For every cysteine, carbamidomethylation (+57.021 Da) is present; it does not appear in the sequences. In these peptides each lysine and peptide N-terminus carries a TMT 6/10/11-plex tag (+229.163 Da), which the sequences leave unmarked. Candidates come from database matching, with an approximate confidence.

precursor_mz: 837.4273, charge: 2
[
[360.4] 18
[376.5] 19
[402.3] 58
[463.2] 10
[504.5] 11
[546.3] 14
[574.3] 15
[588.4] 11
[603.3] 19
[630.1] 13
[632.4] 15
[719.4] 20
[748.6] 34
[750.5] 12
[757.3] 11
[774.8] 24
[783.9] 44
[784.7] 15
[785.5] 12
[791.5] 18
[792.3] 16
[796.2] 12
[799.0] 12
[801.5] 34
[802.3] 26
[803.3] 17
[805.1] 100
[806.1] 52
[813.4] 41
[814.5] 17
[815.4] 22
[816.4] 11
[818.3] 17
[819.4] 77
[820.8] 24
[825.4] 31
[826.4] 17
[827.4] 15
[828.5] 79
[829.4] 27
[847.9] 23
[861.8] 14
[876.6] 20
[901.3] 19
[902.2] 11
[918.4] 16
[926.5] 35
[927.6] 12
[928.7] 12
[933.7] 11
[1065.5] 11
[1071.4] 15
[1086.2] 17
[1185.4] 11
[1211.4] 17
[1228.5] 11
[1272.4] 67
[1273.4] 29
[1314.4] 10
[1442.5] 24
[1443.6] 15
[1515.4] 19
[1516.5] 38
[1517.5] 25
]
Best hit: GDSGGPLICNIEGR
Probability: 0.99
Other contenders: n/a
Modifications: only the fixed ones
Chemical formula: C66[13C]4H117N20[15N]O24S
Precursor error: -0.3 ppm
Bond coverage: 7 of 13
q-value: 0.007
Neutral mass: 1672.840 Da
Peak identities:
[
[360.4] 18 "unassigned"
[376.5] 19 "unassigned"
[402.3] 58 "b2"
[463.2] 10 "unassigned"
[504.5] 11 "unassigned"
[546.3] 14 "b4"
[574.3] 15 "unassigned"
[588.4] 11 "y5"
[603.3] 19 "b5"
[630.1] 13 "unassigned"
[632.4] 15 "unassigned"
[719.4] 20 "unassigned"
[748.6] 34 "y6"
[750.5] 12 "unassigned"
[757.3] 11 "unassigned"
[774.8] 24 "unassigned"
[783.9] 44 "unassigned"
[784.7] 15 "unassigned"
[785.5] 12 "unassigned"
[791.5] 18 "unassigned"
[792.3] 16 "unassigned"
[796.2] 12 "unassigned"
[799.0] 12 "unassigned"
[801.5] 34 "unassigned"
[802.3] 26 "unassigned"
[803.3] 17 "unassigned"
[805.1] 100 "unassigned"
[806.1] 52 "unassigned"
[813.4] 41 "b7"
[814.5] 17 "b7 iso1"
[815.4] 22 "unassigned"
[816.4] 11 "unassigned"
[818.3] 17 "unassigned"
[819.4] 77 "unassigned"
[820.8] 24 "unassigned"
[825.4] 31 "unassigned"
[826.4] 17 "unassigned"
[827.4] 15 "unassigned"
[828.5] 79 "p-H2O(2+)"
[829.4] 27 "unassigned"
[847.9] 23 "unassigned"
[861.8] 14 "unassigned"
[876.6] 20 "unassigned"
[901.3] 19 "unassigned"
[902.2] 11 "unassigned"
[918.4] 16 "unassigned"
[926.5] 35 "b8"
[927.6] 12 "b8 iso1"
[928.7] 12 "unassigned"
[933.7] 11 "unassigned"
[1065.5] 11 "unassigned"
[1071.4] 15 "y9"
[1086.2] 17 "unassigned"
[1185.4] 11 "y11"
[1211.4] 17 "unassigned"
[1228.5] 11 "unassigned"
[1272.4] 67 "y12"
[1273.4] 29 "y12 iso1"
[1314.4] 10 "unassigned"
[1442.5] 24 "unassigned"
[1443.6] 15 "unassigned"
[1515.4] 19 "unassigned"
[1516.5] 38 "unassigned"
[1517.5] 25 "unassigned"
]

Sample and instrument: The sample was prepared from Mus musculus. The study looks for cell-surface interaction partners of the glycan binding protein galectin-1 in mouse myoblasts, since these interactions influence myogenic differentiation. A proximity labeling (APEX) galectin-1 construct biotinylated nearby proteins, which were enriched on streptavidin and quantified by TMT-multiplexed LC-MS/MS. Conditions of this sample: strain: C2C12; material: myoblast cells; treatment: APEX-galectin-1 proximity labeling; extract: streptavidin enrichment of biotinylated proteins. Protein cleavage by trypsin. Measured on Orbitrap Fusion (CID). Fragment masses are of low resolution, good to about 0.5 m/z.